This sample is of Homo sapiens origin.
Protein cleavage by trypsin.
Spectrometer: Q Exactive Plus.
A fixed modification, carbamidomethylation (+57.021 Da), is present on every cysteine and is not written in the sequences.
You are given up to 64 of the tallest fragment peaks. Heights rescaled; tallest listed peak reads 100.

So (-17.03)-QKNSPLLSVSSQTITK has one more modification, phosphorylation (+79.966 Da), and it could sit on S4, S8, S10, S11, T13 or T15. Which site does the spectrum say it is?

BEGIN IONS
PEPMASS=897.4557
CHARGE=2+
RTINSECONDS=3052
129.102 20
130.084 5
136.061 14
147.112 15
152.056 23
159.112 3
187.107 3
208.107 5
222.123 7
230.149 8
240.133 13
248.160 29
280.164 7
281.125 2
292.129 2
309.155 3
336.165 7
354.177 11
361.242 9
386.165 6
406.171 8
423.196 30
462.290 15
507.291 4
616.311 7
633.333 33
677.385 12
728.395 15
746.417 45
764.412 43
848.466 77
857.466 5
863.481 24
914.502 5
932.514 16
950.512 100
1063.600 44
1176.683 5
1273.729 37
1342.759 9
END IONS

With the modification at S4, the peptide reads (-17.03)-QKNS(+79.97)PLLSVSSQTITK. Localization to S4 is in line with y9 at 950.512, y10 at 1063.600 and y12 at 1273.729; localization to S8 is not. On the basis of y7 at 764.412, y9 at 950.512 and y10 at 1063.600, the site that fits is S4, not S10. y7 at 764.412, y9 at 950.512 and y10 at 1063.600 will fit S4 but will not fit S11.

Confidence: 99%
Ion assignments:
147.112	y1
248.160	y2
361.242	y3
462.290	y4
677.385	y6
764.412	y7
863.481	y8
950.512	y9
1063.600	y10
1176.683	y11
1273.729	y12
240.133	b2
354.177	b3
129.102	y1-18
130.084	y1-17
230.149	y2-18
1342.759	y13-98
222.123	b2-18
336.165	b3-18
423.196	b4-98
633.333	b6-98
746.417	b7-98
932.514	b9-98
848.466	parent-98^2+
159.112	int(SV-28)
187.107	int(SV)